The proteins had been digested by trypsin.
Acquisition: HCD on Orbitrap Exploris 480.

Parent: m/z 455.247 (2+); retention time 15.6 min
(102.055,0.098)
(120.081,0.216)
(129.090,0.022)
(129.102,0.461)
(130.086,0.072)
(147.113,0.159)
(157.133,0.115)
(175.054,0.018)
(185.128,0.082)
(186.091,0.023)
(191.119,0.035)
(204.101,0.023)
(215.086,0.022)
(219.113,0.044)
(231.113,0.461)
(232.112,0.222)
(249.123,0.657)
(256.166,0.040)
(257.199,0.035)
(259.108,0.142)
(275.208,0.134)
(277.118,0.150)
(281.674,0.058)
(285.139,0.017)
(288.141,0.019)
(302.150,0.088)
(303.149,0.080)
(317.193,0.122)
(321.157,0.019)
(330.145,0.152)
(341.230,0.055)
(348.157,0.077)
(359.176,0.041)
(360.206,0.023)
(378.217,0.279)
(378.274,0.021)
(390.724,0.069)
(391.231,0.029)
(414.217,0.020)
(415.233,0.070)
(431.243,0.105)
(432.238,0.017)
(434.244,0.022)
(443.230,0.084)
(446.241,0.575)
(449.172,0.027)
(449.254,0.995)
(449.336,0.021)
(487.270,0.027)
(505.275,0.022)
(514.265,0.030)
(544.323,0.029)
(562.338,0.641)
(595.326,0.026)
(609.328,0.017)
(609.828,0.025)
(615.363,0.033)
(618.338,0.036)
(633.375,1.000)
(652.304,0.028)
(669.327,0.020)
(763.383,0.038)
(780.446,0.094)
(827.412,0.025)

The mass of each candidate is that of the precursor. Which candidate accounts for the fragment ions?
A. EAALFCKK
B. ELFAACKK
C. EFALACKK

Select C (EFALACKK).

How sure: confident
Ion assignments: 102.055 is a1, 120.081 is imm(F), 129.102 is y1-18, 130.086 is y1-17, 147.113 is y1, 157.133 is int AL-28, 175.054 is int AC, 185.128 is int AL, 191.119 is int FA-28, 219.113 is int FA, 232.112 is int CK, 249.123 is a2, 256.166 is int ALA, 257.199 is y2-18, 259.108 is b2-18, 275.208 is y2, 277.118 is b2, 281.674 is y5^2+, 303.149 is int ACK, 317.193 is y6^2+, 330.145 is b3-18, 348.157 is b3, 359.176 is int ALAC, 360.206 is y3-18, 378.217 is y3, 390.724 is y7^2+, 431.243 is y4-18, 443.230 is b4-18, 446.241 is precursor-18^2+, 449.254 is y4, 514.265 is b5-18, 562.338 is y5, 633.375 is y6, 763.383 is b7, 780.446 is y7